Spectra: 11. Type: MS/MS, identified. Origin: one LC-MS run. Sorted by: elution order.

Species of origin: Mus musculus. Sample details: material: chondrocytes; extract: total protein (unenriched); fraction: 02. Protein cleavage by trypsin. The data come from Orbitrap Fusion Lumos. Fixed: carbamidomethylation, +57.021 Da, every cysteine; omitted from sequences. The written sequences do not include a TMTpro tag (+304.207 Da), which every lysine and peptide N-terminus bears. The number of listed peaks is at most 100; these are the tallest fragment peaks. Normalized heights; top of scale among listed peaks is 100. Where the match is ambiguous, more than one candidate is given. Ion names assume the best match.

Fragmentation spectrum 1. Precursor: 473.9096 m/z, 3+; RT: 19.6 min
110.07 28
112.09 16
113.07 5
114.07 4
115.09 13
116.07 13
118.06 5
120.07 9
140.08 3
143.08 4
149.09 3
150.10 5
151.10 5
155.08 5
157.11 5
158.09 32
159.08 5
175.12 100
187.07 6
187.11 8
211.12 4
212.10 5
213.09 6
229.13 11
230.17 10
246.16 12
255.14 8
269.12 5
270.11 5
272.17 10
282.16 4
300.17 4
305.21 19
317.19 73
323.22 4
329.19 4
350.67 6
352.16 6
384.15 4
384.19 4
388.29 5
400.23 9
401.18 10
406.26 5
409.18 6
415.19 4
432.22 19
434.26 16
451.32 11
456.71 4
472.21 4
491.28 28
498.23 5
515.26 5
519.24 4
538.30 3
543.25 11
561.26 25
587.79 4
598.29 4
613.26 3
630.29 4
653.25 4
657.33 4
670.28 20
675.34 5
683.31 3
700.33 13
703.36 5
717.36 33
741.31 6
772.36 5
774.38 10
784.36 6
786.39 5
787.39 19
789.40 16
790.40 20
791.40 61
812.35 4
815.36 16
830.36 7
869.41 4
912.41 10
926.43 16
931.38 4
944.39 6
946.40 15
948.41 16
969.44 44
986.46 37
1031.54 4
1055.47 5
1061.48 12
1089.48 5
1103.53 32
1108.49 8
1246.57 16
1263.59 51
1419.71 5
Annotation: 175.12 (y1 +R), 246.16 (y2 +A), 317.19 (y3 +A), 432.22 (y4 +D), 561.26 (y5 +E), 717.36 (y6 +R), 986.46 (y9 +GPD), 434.26 (b1 +E), 491.28 (b2 +G), 703.36 (b4 +PD), 1103.53 (b7 +RED), 587.79 (b8++ +A), 157.11 (y1-H2O), 158.09 (y1-NH3), 229.13 (y2-NH3), 300.17 (y3-NH3), 415.19 (y4-NH3), 543.25 (y5-H2O), 700.33 (y6-NH3), 350.67 (y6-NH3++), 815.36 (y7-NH3), 912.41 (y8-NH3), 456.71 (y8-NH3++), 969.44 (y9-NH3), 406.26 (a1), 1419.71 (precursor), 115.09 (internal AA-CO), 143.08 (internal AA), 155.08 (internal GP), 159.08 (internal DA-CO), 187.07 (internal DA), 213.09 (internal PD), 270.11 (internal GPD), 401.18 (internal DRE), 472.21 (internal REDA), 498.23 (internal PDRE), 613.26 (internal PDRED), 112.09 (immonium R-NH3), 305.21 (tag ion)
Putative peptide: EGPDREDAAR, 0.99
Modified residues: only the fixed ones
Calculated monoisotopic mass: 1418.7075 Da
Observed mass: 1418.707 Da

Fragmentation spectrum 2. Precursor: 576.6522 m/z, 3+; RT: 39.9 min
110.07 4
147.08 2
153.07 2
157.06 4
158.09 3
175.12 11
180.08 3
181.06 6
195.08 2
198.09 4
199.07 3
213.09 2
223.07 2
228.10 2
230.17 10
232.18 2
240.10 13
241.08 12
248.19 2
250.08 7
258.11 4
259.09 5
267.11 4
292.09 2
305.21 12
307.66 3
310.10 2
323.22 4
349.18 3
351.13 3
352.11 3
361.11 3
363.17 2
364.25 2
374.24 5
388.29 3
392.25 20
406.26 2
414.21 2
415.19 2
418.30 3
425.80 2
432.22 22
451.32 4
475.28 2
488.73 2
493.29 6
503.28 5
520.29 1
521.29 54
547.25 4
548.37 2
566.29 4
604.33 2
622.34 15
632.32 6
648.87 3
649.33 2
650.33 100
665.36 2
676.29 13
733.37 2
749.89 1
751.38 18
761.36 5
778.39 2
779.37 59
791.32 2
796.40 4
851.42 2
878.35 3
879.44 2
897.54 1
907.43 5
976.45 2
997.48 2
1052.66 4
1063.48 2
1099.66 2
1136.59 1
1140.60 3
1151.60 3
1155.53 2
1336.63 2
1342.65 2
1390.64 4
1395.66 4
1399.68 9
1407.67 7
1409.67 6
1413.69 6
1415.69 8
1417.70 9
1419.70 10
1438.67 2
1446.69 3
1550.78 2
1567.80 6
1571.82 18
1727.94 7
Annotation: 175.12 (y1 +R), 432.22 (y3 +QE), 547.25 (y4 +D), 676.29 (y5 +E), 791.32 (y6 +D), 878.35 (y7 +S), 418.30 (b1 +L), 425.80 (b2++ +K), 1052.66 (b4 +SD), 648.87 (b6++ +ED), 158.09 (y1-NH3), 414.21 (y3-H2O), 415.19 (y3-NH3), 1727.94 (precursor), 305.21 (tag ion)
Putative peptide: LKSDEDQER, 0.90
Modified residues: only the fixed ones
Calculated monoisotopic mass: 1726.9347 Da
Observed mass: 1726.935 Da

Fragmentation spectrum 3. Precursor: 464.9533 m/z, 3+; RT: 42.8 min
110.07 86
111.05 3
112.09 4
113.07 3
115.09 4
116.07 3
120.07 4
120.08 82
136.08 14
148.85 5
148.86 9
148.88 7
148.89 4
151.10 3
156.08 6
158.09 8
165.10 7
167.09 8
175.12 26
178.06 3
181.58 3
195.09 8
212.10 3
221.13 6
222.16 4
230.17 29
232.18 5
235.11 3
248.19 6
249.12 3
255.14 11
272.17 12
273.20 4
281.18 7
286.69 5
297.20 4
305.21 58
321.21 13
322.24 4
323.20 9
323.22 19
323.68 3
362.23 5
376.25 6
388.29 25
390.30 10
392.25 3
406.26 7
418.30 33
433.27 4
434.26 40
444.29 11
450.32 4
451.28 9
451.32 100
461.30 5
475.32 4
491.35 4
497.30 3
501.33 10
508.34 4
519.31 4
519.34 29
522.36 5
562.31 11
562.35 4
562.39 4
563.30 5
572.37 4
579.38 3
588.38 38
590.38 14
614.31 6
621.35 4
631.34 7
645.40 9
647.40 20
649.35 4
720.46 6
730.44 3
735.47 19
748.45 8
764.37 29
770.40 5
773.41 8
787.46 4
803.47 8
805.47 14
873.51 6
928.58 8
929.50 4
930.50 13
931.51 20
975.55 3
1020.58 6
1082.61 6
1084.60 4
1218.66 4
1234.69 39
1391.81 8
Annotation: 451.32 (y1 +K), 588.38 (y2 +H), 645.40 (y3 +G), 323.20 (y3++), 803.47 (y5 +GT), 975.55 (y7 +TA), 418.30 (b1 +L), 519.34 (b2 +T), 590.38 (b3 +A), 647.40 (b4 +G), 748.45 (b5 +T), 805.47 (b6 +G), 501.33 (b2-H2O), 572.37 (b3-H2O), 730.44 (b5-H2O), 787.46 (b6-H2O), 390.30 (a1), 491.35 (a2), 562.39 (a3), 720.46 (a5), 110.07 (immonium H), 305.21 (tag ion)
Putative peptide: LTAGTGHK, 0.99
Modified residues: only the fixed ones
Calculated monoisotopic mass: 1391.8382 Da
Observed mass: 1391.838 Da

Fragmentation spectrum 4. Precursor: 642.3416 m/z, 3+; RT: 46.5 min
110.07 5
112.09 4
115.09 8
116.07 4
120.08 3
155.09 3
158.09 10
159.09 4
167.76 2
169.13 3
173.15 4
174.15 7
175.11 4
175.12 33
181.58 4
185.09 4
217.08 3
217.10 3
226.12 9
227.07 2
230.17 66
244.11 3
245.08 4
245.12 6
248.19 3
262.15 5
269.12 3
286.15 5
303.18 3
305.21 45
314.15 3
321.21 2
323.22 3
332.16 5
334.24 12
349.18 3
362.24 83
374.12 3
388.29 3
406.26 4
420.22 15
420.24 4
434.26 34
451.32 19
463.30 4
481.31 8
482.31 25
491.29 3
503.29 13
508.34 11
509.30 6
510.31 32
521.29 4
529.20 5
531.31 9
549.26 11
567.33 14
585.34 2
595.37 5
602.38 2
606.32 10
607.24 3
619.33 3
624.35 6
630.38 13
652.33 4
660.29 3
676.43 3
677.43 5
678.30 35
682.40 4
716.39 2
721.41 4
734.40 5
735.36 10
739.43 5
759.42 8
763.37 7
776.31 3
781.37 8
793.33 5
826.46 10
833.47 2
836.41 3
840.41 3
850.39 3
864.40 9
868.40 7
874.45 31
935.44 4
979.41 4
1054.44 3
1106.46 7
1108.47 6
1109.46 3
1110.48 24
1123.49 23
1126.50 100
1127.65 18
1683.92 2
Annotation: 451.32 (y1 +K), 508.34 (y2 +G), 595.37 (y3 +S), 682.40 (y4 +S), 739.43 (y5 +G), 826.46 (y6 +S), 434.26 (b1 +E), 531.31 (b2 +P), 630.38 (b3 +V), 759.42 (b4 +E), 874.45 (b5 +D), 721.41 (y5-H2O), 406.26 (a1), 602.38 (a3), 305.21 (tag ion)
Putative peptide: EPVEDPQSGSSGK, 0.99
Modified residues: only the fixed ones
Calculated monoisotopic mass: 1924.0035 Da
Observed mass: 1924.003 Da

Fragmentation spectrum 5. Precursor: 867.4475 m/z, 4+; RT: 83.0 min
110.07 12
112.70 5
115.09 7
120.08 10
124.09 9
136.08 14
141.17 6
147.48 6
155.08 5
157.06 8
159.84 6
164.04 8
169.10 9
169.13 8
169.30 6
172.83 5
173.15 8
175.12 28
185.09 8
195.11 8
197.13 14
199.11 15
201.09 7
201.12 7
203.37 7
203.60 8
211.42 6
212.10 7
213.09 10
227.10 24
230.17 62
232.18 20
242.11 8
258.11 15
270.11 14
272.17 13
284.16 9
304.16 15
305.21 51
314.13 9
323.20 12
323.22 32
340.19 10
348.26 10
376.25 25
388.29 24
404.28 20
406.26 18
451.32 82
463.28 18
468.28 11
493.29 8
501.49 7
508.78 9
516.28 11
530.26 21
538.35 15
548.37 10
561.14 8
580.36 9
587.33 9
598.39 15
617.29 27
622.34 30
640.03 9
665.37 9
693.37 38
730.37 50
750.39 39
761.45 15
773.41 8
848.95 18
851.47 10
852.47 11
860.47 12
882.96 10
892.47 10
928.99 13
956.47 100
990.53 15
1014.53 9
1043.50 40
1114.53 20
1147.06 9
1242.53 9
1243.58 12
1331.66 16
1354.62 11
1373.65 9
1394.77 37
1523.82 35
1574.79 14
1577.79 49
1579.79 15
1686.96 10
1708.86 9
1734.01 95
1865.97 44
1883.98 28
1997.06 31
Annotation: 175.12 (y1 +R), 304.16 (y2 +E), 530.26 (y4 +PE), 617.29 (y5 +S), 730.37 (y6 +L), 956.47 (y8 +PE), 1043.50 (y9 +S), 1114.53 (y10 +A), 1243.58 (y11 +E), 406.26 (b1 +T), 493.29 (b2 +S), 622.34 (b3 +E), 693.37 (b4 +A), 750.39 (b5 +G), 1394.77 (b8 +PDK), 1523.82 (b9 +E), 1883.98 (b13), 1997.06 (b14 +L), 1354.62 (y12-NH3), 882.96 (b12-H2O++), 1865.97 (b13-H2O), 990.53 (b14-NH3++), 665.37 (a4), 258.11 (internal EAG), 270.11 (internal GPD), 314.13 (internal SPE), 340.19 (internal PEL), 305.21 (tag ion)
Putative peptide: TSEAGPDKETASTLVQEASPELSPEER, 0.99
Modified residues: only the fixed ones
Calculated monoisotopic mass: 3465.7608 Da
Observed mass: 3465.761 Da

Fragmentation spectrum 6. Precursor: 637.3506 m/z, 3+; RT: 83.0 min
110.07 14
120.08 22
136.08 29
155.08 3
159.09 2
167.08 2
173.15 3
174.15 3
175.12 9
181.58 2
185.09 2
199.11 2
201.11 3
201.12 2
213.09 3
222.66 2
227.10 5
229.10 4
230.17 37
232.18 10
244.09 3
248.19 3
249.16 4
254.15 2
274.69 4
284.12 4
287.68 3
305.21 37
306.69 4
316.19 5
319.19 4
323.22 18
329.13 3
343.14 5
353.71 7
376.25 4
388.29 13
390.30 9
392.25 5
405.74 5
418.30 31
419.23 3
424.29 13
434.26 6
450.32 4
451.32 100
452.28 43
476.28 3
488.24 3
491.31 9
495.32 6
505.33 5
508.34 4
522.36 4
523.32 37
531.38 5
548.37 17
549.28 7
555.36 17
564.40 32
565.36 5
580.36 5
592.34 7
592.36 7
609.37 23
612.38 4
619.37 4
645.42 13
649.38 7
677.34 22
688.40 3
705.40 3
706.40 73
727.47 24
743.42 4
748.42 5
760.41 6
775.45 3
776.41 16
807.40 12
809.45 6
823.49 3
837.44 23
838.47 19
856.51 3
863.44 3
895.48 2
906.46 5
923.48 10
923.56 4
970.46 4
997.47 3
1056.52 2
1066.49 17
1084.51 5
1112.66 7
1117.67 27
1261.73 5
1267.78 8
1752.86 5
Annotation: 451.32 (y1 +K), 564.40 (y2 +L), 727.47 (y3 +Y), 392.25 (b1 +S), 491.31 (b2 +V), 592.36 (b3 +T), 649.38 (b4 +G), 706.40 (b5 +G), 837.44 (b6 +M), 997.47 (b7 +C), 1084.51 (b8 +S), 688.40 (b5-H2O), 1066.49 (b8-H2O), 809.45 (a6), 1056.52 (a8), 136.08 (immonium Y), 305.21 (tag ion)
Putative peptide: SVTGGMCSVYLK, 0.99
Modified residues: only the fixed ones
Calculated monoisotopic mass: 1909.0298 Da
Observed mass: 1909.030 Da

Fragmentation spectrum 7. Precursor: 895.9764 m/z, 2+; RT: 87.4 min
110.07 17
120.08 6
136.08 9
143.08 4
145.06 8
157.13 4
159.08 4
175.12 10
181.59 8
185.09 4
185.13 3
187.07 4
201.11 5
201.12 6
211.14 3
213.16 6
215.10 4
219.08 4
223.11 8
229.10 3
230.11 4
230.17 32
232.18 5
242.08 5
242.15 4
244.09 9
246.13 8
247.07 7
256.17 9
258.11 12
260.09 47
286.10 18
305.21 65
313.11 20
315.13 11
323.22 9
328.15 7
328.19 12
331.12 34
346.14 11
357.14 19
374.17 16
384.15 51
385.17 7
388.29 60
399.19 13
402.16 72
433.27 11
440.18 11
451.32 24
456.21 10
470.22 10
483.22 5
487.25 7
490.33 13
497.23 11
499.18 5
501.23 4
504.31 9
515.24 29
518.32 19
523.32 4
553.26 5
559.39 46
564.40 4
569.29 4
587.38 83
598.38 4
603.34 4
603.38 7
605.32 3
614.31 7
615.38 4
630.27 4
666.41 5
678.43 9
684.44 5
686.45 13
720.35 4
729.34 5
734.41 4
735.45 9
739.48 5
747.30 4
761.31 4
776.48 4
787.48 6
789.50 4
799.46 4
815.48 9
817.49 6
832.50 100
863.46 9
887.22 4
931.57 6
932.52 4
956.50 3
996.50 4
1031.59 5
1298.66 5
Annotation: 451.32 (y1 +K), 666.41 (y3 +SQ), 433.27 (b1 +Q), 504.31 (b2 +A), 603.38 (b3 +V), 734.41 (b4 +M), 863.46 (b5 +E), 305.21 (tag ion)
Putative peptide: QAVMEMMSQK, 0.90
Modified residues: only the fixed ones
Calculated monoisotopic mass: 1789.9386 Da
Observed mass: 1789.938 Da

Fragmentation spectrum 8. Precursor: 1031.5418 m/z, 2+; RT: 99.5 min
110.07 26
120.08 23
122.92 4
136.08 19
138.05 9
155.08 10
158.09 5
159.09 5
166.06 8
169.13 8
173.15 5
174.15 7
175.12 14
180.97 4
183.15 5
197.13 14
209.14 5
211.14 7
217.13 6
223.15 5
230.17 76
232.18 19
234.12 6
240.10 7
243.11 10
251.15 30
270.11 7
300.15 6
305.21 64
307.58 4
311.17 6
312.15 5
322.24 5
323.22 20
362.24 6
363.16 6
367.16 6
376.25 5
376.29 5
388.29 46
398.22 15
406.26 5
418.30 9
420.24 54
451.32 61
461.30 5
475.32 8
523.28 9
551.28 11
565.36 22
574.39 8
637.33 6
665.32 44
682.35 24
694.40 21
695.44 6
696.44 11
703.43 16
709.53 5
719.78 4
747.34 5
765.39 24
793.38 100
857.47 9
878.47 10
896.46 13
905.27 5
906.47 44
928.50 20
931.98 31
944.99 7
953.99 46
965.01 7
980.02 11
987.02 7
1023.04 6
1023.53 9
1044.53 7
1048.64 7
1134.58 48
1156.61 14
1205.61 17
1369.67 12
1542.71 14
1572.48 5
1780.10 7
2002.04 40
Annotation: 451.32 (y1 +K), 565.36 (y2 +N), 694.40 (y3 +E), 857.47 (y4 +Y), 928.50 (y5 +A), 1156.61 (y7 +LD), 420.24 (b1 +D), 551.28 (b2 +M), 665.32 (b3 +N), 793.38 (b4 +Q), 906.47 (b5 +I), 1134.58 (b7 +LD), 1205.61 (b8 +A), 523.28 (a2), 637.33 (a3), 765.39 (a4), 878.47 (a5), 300.15 (internal LDA), 136.08 (immonium Y), 305.21 (tag ion)
Putative peptide: DMNQILDAYENK, 0.99
Modified residues: only the fixed ones
Calculated monoisotopic mass: 2061.0698 Da
Observed mass: 2061.069 Da

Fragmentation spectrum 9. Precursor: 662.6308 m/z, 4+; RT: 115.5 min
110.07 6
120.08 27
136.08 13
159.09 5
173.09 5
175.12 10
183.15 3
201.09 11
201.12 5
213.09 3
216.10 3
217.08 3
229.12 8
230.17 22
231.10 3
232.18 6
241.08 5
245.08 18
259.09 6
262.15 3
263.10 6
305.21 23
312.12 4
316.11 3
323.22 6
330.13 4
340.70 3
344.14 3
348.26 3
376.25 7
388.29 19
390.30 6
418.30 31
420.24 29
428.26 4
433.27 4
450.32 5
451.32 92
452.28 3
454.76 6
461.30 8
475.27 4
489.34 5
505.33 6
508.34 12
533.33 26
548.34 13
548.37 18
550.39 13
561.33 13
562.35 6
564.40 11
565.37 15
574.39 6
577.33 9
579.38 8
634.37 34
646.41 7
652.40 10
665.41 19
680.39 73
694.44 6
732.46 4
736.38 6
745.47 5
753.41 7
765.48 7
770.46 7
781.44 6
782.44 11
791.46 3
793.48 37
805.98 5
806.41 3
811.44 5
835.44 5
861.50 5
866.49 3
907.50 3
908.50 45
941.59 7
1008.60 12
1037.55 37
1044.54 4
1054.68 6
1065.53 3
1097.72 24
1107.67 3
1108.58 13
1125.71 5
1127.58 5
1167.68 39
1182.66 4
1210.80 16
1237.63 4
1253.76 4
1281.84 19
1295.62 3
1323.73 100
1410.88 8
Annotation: 451.32 (y1 +K), 550.39 (y2 +V), 665.41 (y3 +D), 1097.72 (y4 +K), 1210.80 (y5 +I), 1281.84 (y6 +A), 1410.88 (y7 +E), 770.46 (y8++ +E), 805.98 (y9++ +A), 418.30 (b1 +I), 565.37 (b2 +F), 680.39 (b3 +D), 793.48 (b4 +I), 908.50 (b5 +D), 1037.55 (b6 +E), 1108.58 (b7 +A), 1237.63 (b8 +E), 861.50 (y10-H2O++), 390.30 (a1), 652.40 (a3), 765.48 (a4), 173.09 (internal EA-CO), 201.09 (internal EA), 201.12 (internal DI-CO), 217.08 (internal DE-CO), 229.12 (internal DI), 231.10 (internal EE-CO), 241.08 (internal EE-H2O), 245.08 (internal DE), 259.09 (internal EE), 263.10 (internal FD), 312.12 (internal EAE-H2O), 316.11 (internal DEA), 330.13 (internal EAE), 344.14 (internal DID), 548.34 (internal KD), 732.46 (internal AIKD), 120.08 (immonium F), 305.21 (tag ion)
Putative peptide: IFDIDEAEEAIKDVK, 0.99
Modified residues: only the fixed ones
Calculated monoisotopic mass: 2646.4938 Da
Observed mass: 2646.494 Da

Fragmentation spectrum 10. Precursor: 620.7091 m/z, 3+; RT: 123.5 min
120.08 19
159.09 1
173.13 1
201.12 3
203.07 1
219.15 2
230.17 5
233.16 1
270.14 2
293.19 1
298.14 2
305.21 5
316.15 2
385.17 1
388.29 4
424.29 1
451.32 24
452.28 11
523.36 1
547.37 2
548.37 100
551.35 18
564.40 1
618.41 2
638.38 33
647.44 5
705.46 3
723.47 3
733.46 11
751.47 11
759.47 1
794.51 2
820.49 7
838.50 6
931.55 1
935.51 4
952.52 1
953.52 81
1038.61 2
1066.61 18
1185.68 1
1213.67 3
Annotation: 451.32 (y1 +K), 548.37 (y2 +P), 647.44 (y3 +V), 794.51 (y4 +F), 452.28 (b1 +F), 551.35 (b2 +V), 638.38 (b3 +S), 751.47 (b4 +I), 838.50 (b5 +S), 953.52 (b6 +D), 1066.61 (b7 +L), 1213.67 (b8 +F), 733.46 (b4-H2O), 820.49 (b5-H2O), 935.51 (b6-H2O), 424.29 (a1), 523.36 (a2), 723.47 (a4), 1038.61 (a7), 1185.68 (a8), 173.13 (internal SI-CO), 201.12 (internal SI), 203.07 (internal SD), 298.14 (internal ISD-H2O), 316.15 (internal ISD), 120.08 (immonium F), 305.21 (tag ion)
Putative peptide: FVSISDLFVPK, 0.99
Modified residues: only the fixed ones
Calculated monoisotopic mass: 1859.1054 Da
Observed mass: 1859.105 Da

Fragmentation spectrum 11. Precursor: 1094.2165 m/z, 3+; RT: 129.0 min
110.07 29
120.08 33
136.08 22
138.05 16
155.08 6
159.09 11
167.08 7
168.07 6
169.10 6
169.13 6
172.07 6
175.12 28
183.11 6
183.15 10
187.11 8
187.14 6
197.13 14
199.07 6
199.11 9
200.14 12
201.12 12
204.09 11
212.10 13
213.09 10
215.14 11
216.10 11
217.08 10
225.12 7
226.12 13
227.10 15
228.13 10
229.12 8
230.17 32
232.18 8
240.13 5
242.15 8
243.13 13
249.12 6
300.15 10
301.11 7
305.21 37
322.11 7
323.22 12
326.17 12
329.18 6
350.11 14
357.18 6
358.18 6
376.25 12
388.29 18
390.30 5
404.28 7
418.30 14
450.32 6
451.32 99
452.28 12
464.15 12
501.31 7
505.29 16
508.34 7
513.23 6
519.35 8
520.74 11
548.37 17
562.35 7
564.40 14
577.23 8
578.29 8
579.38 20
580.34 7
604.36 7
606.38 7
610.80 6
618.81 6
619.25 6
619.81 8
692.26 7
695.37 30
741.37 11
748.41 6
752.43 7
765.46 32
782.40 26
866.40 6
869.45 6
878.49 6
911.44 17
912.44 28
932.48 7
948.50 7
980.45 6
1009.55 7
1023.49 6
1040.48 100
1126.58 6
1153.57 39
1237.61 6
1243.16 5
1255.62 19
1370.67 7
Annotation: 451.32 (y1 +K), 579.38 (y2 +Q), 765.46 (y3 +W), 452.28 (b1 +F), 580.34 (b2 +Q), 695.37 (b3 +D), 782.40 (b4 +S), 911.44 (b5 +E), 1040.48 (b6 +E), 1153.57 (b7 +I), 562.35 (y2-NH3), 300.15 (internal LAD), 329.18 (internal ITN), 357.18 (internal NIE), 120.08 (immonium F), 159.09 (immonium W), 305.21 (tag ion)
Putative peptide: FQDSEEITNIELADAFEQMWQK, 0.90
Modified residues: only the fixed ones
Calculated monoisotopic mass: 3279.6255 Da
Observed mass: 3279.628 Da